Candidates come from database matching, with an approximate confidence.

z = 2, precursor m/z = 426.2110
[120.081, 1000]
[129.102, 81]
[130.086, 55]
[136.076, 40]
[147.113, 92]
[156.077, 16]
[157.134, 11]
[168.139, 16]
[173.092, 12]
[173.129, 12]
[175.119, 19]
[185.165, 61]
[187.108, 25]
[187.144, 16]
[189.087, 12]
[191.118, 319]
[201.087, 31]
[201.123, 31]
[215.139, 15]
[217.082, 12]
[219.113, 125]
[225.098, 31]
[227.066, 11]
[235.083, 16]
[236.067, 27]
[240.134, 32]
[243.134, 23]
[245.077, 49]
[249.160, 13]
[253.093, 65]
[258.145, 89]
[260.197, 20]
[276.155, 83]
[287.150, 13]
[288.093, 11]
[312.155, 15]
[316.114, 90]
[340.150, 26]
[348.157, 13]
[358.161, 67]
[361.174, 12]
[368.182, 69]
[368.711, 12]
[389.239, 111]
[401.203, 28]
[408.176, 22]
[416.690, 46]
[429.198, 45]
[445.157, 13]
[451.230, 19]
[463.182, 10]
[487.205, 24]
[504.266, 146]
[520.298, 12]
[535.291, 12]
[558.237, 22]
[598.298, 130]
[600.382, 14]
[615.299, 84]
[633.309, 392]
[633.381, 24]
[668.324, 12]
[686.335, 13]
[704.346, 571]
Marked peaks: y1 +K at 147.113, y2 +E at 276.155, y3 +L at 389.239, y4 +D at 504.266, y5 +E at 633.309, y6 +A at 704.346, b2 +FA at 219.113, b3 +E at 348.157, b4 +D at 463.182, y1-H2O at 129.102, y1-NH3 at 130.086, y2-H2O at 258.145, y5-H2O at 615.299, y6-H2O at 686.335, a2 at 191.118, internal AE-CO at 173.092, internal AE at 201.087, internal LE-CO at 215.139, internal ED-CO at 217.082, internal ED-H2O at 227.066, internal LE at 243.134, internal ED at 245.077, internal AED at 316.114, internal EDL-H2O at 340.150, internal EDL at 358.161, internal AEDL at 429.198, internal EDLE at 487.205, F immonium at 120.081
Call: FAEDLEK, probability 0.99
Mods: none | Elemental formula: C38H58N8O14 | Precursor error: +0.2 ppm | Matched intensity: 79% | Backbone bonds with an ion: 6 of 6 | Taxon: Candida albicans

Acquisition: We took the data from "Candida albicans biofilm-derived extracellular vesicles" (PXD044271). Derived from Candida albicans. Conditions of this sample: strain: SC5314; material: biofilm-derived extracellular vesicles; medium: RPMI 1640 with HEPES; time: 48 h biofilm growth. Proteins were digested with trypsin. Instrument of acquisition: Q Exactive HF.